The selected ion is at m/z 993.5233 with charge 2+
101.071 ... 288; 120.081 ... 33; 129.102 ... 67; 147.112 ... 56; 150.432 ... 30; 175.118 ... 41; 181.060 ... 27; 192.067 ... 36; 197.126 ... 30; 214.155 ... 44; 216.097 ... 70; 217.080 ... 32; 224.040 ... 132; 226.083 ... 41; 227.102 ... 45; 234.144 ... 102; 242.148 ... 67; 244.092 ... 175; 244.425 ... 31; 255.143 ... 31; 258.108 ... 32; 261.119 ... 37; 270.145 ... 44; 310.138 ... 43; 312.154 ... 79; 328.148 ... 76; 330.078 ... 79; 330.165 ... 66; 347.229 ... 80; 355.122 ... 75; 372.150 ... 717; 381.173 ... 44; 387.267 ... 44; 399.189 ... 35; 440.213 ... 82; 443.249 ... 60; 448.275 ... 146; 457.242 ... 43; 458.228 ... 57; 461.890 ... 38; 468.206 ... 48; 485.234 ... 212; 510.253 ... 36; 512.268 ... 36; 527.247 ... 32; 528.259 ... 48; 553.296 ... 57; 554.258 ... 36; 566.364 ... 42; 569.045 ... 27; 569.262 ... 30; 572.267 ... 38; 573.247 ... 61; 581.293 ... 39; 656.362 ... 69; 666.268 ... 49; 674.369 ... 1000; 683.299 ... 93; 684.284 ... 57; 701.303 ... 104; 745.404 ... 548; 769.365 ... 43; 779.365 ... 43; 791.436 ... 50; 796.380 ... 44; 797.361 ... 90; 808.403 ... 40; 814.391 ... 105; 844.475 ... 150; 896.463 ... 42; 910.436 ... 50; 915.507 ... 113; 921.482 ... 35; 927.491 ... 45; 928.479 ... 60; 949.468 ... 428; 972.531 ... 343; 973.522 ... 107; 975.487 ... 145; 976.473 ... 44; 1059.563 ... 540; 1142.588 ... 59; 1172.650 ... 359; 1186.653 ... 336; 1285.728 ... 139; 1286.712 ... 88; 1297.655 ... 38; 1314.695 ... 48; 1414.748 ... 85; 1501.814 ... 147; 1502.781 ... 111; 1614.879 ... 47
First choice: NEQISELLSGAVAPETLSK, confident
Chemical formula: C85H144N22O32; Monoisotopic mass: 1985.0317 Da; Precursor error: +0.2 ppm; Explained intensity: 68%; Bond coverage: 16 of 18; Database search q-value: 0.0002; Order not fixed by the main ion series: N1-E2, P14-E15
Fragment assignments:
| m/z | ion |
|---|---|
| 101.071 | immonium Q |
| 129.102 | y1-H2O |
| 147.112 | y1 |
| 214.155 | int QI-CO |
| 216.097 | a2 |
| 217.080 | int SE |
| 226.083 | b2-H2O |
| 227.102 | int PE |
| 234.144 | y2 |
| 242.148 | int QI |
| 244.092 | b2 |
| 258.108 | int EQ |
| 310.138 | int PET-H2O |
| 312.154 | int ISE-H2O |
| 328.148 | int PET |
| 330.165 | int ISE |
| 347.229 | y3 |
| 355.122 | b3-NH3 |
| 372.150 | b3 |
| 443.249 | int ISEL |
| 448.275 | y4 |
| 457.242 | a4 |
| 468.206 | b4-NH3 |
| 485.234 | b4 |
| 554.258 | b5-H2O |
| 572.267 | b5 |
| 656.362 | y6-H2O |
| 674.369 | y6 |
| 683.299 | b6-H2O |
| 684.284 | b6-NH3 |
| 701.303 | b6 |
| 745.404 | y7 |
| 796.380 | b7-H2O |
| 797.361 | b7-NH3 |
| 814.391 | b7 |
| 844.475 | y8 |
| 910.436 | b8-NH3 |
| 915.507 | y9 |
| 972.531 | y10 |
| 1059.563 | y11 |
| 1172.650 | y12 |
| 1285.728 | y13 |
| 1501.814 | y15 |
| 1614.879 | y16 |

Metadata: The proteins were cleaved with trypsin. MS/MS acquired on Q Exactive HF.